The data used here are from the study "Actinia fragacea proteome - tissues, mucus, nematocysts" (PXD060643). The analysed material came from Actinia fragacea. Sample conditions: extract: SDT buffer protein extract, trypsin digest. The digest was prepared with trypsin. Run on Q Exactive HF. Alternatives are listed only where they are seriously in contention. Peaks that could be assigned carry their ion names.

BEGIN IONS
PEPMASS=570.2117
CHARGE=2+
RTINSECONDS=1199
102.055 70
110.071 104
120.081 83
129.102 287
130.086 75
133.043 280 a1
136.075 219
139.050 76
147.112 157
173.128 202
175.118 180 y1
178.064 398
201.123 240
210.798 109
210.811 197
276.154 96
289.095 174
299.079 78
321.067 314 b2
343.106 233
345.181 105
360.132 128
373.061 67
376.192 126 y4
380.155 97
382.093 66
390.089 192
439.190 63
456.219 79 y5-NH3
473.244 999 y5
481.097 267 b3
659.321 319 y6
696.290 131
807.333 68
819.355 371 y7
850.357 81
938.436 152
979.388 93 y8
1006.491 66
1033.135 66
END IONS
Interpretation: C(cam)C(cam)C(cam)WPSGGR (0.99)
Molecular formula: C44H66N16O14S3; Precursor mass error: -1.6 ppm; Matched intensity: 43%; Bonds covered: 6 of 8; Protein: Small cysteine-rich protein 2-like (Ate-SCRiP, A0A3P8MJV5); Position in protein: 89-97; Measured neutral mass: 1138.409 Da; Residues the ladder does not order: S6-G8